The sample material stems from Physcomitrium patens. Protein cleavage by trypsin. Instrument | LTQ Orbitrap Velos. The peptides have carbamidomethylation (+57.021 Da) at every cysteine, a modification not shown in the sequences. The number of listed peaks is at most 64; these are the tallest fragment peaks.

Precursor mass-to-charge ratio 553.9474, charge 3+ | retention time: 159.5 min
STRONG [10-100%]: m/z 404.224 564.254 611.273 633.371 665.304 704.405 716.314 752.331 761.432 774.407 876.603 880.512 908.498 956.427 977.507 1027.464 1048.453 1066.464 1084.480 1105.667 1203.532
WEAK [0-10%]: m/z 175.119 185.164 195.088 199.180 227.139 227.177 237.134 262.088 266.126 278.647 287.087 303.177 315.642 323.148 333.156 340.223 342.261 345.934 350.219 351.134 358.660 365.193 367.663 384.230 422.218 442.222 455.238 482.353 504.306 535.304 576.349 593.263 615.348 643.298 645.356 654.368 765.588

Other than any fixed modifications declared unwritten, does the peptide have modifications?
Yes. To be listed: acetylation on the N-terminus.

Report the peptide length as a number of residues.
Its length is 15 residues.

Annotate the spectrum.
y1	175.119
y2	303.177
y3	404.224
y4	564.254
y5	665.304
y5 2+	333.156
y6	752.331
y8	956.427
y9	1027.464
y10	1084.480
y11 2+	611.273
b2	227.139
b3	340.223
b5	576.349
b6	633.371
b7	704.405
b8	761.432
b9	908.498
y6-H2O 2+	367.663
y10-H2O	1066.464
y11-H2O	1203.532
internal HG	195.088
internal II-CO	199.180
internal II	227.177
internal VH	237.134
internal HGA	266.126
internal HGAG	323.148
internal IVH	350.219
internal VHGA	365.193

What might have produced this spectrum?
(+42.01)-AIIVHGAGFSTCTQR
Probability correct: 0.99

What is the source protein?
glutathione transferase (GSTF1, A9SCV0), residues 2 to 16.